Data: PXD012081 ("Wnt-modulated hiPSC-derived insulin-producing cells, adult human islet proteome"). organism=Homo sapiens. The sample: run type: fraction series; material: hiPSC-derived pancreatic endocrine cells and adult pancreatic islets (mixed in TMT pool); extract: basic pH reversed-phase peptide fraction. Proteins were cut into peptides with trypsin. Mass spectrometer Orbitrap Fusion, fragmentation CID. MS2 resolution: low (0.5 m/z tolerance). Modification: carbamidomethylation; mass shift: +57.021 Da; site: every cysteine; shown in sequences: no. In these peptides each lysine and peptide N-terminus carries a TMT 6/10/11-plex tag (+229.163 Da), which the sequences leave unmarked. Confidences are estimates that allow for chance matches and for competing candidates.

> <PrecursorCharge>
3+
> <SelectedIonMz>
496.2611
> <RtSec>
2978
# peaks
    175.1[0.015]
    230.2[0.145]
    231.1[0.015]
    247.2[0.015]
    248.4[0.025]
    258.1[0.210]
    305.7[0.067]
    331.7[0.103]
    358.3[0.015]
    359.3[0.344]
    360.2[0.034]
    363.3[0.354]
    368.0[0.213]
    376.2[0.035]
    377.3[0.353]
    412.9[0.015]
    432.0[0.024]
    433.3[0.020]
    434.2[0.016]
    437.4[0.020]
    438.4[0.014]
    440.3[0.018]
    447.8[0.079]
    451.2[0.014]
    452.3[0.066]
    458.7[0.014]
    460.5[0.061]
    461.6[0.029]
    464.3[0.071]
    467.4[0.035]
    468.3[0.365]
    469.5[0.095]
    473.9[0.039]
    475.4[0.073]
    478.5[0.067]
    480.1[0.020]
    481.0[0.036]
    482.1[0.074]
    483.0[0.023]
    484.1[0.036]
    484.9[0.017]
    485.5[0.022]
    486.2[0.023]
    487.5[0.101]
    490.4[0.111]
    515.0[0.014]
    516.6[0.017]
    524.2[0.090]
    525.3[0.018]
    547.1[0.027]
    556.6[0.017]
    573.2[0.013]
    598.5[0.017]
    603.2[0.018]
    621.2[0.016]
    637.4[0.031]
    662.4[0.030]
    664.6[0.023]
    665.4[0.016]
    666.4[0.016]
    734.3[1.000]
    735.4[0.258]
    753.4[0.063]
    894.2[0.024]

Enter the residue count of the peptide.
It contains 10 residues.

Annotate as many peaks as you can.
524.2 y4; 637.4 y5; 734.3 y6; 368.0 y6 2+; 447.8 y7 2+; 359.3 b1; 753.4 b4; 487.5 y8-H2O 2+; 468.3 a2; 377.3 b4 2+ or y9 3+; 490.4 p-H2O 3+; 360.2 b1 13C; 525.3 y4 13C; 735.4 y6 13C

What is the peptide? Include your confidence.
EHPCPLSYVR
Confidence in the match: 0.99

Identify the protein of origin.
tRNA-dihydrouridine(16/17) synthase [NAD(P)(+)]-like (DUS1L, Q6P1R4), residues 262 to 271.

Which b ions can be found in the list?
b1 and b4.